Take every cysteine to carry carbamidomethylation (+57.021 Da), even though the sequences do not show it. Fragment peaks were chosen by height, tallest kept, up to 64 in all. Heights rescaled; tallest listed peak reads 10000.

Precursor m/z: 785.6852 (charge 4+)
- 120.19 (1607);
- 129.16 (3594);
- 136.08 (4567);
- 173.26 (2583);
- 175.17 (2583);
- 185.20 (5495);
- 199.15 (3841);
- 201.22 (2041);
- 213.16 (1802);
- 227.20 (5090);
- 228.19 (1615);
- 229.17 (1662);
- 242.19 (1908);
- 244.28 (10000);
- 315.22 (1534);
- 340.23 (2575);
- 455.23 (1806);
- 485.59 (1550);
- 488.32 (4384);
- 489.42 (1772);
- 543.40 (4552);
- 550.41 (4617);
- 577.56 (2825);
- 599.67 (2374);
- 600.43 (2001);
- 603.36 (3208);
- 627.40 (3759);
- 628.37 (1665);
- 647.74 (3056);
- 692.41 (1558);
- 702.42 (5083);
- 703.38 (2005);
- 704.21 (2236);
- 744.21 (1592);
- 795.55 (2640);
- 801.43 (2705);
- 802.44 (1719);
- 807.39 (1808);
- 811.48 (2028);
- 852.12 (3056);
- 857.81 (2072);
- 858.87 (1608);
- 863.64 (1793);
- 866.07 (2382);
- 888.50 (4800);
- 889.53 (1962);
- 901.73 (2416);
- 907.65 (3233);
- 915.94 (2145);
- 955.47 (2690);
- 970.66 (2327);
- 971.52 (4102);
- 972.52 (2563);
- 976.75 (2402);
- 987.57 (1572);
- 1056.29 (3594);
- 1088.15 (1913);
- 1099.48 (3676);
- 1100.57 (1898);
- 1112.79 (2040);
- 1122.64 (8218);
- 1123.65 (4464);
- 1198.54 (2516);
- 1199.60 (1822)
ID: VLPELN[+0.9840]GKLTGM[+15.9949]AFRVPTPNVSVVDLTVR
P(correct): 80%
Neutral mass: 3138.712 Da
Matched peaks: 120.19: imm(F); 175.17: y1+; 185.20: a2+; 213.16: b2+; 488.32: y4+; 489.42: y4+ iso1; 603.36: y5+; 702.42: y6+; 703.38: y6+ iso1; 801.43: y7+; 802.44: y7+ iso1; 863.64: b16-H2O++ or y24+++; 888.50: y8+; 889.53: y8+ iso1; 971.52: b18++; 976.75: y27+++; 987.57: y9+; 1088.15: y20++; 1198.54: y11+; 1199.60: y11+ iso1

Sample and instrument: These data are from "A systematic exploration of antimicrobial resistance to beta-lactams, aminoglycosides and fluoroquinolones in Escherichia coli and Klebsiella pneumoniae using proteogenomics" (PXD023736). In terms of species, the sample is from Escherichia coli. Overnight Mueller-Hinton II broth cultures pelleted; lysis in deoxycholate buffer with heat and sonication, reduction, alkylation, acetone precipitation, trypsin digestion; nano-LC C18 90-min gradient, Orbitrap Fusion Lumos DDA, HCD with ion trap MS/MS. Sample conditions: material: cell pellet; medium: Mueller-Hinton II broth; time: overnight culture. The digest was prepared with trypsin. Acquisition: HCD on Orbitrap Fusion Lumos. Fragment tolerance: 0.5 m/z.